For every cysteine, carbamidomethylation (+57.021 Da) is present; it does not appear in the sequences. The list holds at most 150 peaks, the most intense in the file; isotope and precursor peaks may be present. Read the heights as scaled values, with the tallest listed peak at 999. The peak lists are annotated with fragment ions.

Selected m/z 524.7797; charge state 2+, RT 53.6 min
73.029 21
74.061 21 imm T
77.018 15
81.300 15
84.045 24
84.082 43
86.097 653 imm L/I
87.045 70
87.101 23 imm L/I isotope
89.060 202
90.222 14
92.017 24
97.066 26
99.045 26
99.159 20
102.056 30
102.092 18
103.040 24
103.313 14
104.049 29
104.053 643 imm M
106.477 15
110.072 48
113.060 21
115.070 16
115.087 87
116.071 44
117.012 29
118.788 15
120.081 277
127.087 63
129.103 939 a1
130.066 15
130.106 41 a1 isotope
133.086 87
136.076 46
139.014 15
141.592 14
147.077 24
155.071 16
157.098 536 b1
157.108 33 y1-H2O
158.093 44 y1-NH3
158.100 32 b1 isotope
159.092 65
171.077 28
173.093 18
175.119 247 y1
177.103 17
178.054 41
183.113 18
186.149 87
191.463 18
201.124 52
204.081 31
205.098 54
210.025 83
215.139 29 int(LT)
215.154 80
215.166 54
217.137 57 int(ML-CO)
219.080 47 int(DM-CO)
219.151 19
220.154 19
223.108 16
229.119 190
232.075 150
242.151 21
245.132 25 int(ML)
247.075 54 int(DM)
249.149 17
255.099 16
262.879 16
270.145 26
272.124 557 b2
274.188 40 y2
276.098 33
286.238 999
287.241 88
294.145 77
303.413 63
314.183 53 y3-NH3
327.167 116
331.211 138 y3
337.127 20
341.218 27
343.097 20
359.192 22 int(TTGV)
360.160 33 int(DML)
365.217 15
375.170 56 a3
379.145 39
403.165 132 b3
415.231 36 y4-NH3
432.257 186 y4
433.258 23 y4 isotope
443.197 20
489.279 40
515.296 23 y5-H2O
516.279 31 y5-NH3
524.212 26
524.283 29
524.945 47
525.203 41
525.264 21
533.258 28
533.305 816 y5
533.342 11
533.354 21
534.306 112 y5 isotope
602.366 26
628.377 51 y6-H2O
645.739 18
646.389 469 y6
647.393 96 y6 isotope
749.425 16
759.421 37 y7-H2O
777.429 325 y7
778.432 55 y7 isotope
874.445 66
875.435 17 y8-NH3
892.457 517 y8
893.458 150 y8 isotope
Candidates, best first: {"[+43.0058]-IDMLTTGVR": "good"}
Mods: carbamylation on the N-terminus
Formula: C43H77N13O15S
Monoisotopic mass: 1047.5383 Da
Precursor mass error: +6.3 ppm
Explained intensity: 62%
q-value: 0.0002
Source protein: Copper/silver efflux system, membrane component (cusA, A0A0S4KXN4)
Species: Candidatus Nitrospira
Observed mass: 1047.545 Da
Residues the ladder does not order: none

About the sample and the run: Sample organism: Candidatus Nitrospira inopinata. The digesting enzyme was trypsin. Setup: Q Exactive HF, HCD.